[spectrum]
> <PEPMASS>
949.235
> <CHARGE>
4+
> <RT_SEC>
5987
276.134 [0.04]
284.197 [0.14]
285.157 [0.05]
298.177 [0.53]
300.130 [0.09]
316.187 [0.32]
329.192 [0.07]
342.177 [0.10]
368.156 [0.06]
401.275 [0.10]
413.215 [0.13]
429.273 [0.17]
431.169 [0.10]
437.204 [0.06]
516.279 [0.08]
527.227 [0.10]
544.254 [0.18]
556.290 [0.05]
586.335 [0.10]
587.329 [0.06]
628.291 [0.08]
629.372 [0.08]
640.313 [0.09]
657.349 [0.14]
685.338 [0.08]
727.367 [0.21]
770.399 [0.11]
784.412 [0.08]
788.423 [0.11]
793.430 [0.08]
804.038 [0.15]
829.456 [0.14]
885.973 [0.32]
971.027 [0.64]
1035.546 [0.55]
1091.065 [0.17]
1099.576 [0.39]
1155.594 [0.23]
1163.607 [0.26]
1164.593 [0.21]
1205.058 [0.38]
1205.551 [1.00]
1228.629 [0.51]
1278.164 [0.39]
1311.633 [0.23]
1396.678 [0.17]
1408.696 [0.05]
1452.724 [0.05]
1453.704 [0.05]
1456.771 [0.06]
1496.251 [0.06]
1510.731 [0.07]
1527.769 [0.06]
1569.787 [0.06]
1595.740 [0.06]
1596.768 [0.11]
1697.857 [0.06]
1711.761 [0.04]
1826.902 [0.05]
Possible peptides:
  INNAMIFSSYVVEQQEGLNAESQTLREILNSAPK	90%
Order taken from the database: I1-N3, I6-E13, G17-L18, N19-A20, E21-L29, N30-K34
Ions assigned: y5 (516.279); y14++ (793.430); y16++ (885.973); y18++ (971.027); y19++ (1035.546); y20++ (1099.576); y21++ (1163.607); b3 (342.177); b4 (413.215); b5 (544.254); b14 (1596.768); y3-NH3 (298.177); y20-NH3++ (1091.065); b5-NH3 (527.227); b6-NH3 (640.313); b26-NH3++ (1453.704); internal GLN (285.157); internal NNA (300.130); internal NNAM (431.169); internal SSYV (437.204)

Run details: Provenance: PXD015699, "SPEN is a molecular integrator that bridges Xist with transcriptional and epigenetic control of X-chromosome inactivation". Sample origin: Mus musculus. enzyme=trypsin. For these measurements the instrument was Q Exactive HF-X and fragmentation was done by HCD.